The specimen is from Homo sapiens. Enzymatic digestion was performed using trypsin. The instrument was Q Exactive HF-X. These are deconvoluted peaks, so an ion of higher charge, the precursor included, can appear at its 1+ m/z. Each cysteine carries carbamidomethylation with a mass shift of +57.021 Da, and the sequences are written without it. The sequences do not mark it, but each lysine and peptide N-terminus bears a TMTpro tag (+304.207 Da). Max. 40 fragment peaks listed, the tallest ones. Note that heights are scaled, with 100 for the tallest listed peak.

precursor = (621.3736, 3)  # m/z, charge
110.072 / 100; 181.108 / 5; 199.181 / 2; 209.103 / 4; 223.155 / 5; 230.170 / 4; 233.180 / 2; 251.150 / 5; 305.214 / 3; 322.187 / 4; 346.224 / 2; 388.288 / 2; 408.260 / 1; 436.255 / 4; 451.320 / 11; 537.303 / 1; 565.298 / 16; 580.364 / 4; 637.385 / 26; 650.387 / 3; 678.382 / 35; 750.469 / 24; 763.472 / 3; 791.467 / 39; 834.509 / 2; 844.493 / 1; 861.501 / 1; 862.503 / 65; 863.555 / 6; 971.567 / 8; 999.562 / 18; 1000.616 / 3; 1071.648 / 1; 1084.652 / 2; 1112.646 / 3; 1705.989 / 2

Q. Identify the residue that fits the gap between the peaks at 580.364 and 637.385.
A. The match is glycine (G): gap 57.021, residue mass 57.021.

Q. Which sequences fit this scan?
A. MELLAHLLGEK, very high, 99%

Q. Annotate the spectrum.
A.
- 451.320: y1
- 580.364: y2
- 637.385: y3
- 750.469: y4
- 863.555: y5
- 1000.616: y6
- 1071.648: y7
- 436.255: b1
- 565.298: b2
- 678.382: b3
- 791.467: b4
- 862.503: b5
- 999.562: b6
- 1112.646: b7
- 844.493: b5-H2O
- 408.260: a1
- 537.303: a2
- 650.387: a3
- 763.472: a4
- 834.509: a5
- 971.567: a6
- 1084.652: a7
- 181.108: AH-CO internal
- 209.103: AH internal
- 223.155: HL-CO internal
- 251.150: HL internal
- 322.187: LAH internal
- 110.072: imm. H
- 305.214: intact tag

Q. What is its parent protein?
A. Glutathione S-transferase kappa 1 (GSTK1, Q9Y2Q3), residues 203 to 213.

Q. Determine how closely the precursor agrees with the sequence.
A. Theory gives m/z 621.3737; the error is then -0.1 ppm.

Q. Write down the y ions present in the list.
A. y1, y2, y3, y4, y5, y6 and y7.